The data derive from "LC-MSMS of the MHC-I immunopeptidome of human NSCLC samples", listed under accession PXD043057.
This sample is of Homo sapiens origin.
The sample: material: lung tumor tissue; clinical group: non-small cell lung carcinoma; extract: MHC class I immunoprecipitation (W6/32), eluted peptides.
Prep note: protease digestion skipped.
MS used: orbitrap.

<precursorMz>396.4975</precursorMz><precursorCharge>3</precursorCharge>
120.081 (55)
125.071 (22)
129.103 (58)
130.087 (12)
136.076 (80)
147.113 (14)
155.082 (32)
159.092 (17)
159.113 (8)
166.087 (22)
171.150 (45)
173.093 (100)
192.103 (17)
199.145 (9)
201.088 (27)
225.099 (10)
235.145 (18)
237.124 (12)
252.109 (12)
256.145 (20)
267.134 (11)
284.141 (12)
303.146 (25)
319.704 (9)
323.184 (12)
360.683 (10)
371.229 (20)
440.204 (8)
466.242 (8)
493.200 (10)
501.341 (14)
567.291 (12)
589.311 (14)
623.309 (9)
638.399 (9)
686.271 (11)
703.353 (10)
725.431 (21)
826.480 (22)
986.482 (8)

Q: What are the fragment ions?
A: 166.087 y1 +F, 303.146 y2 +H, 440.204 y3 +H, 686.271 y5 +MD, 201.088 b2 +AE, 173.093 a2, 120.081 immonium F

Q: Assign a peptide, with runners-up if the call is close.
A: AEDSVMDHHF, firm, 99%
Probable co-eluting peptide: VVYTSHLQLK (3+), giving 147.113 y1, 199.145 b2, 501.341 y4, 638.399 y5, 725.431 y6, 826.480 y7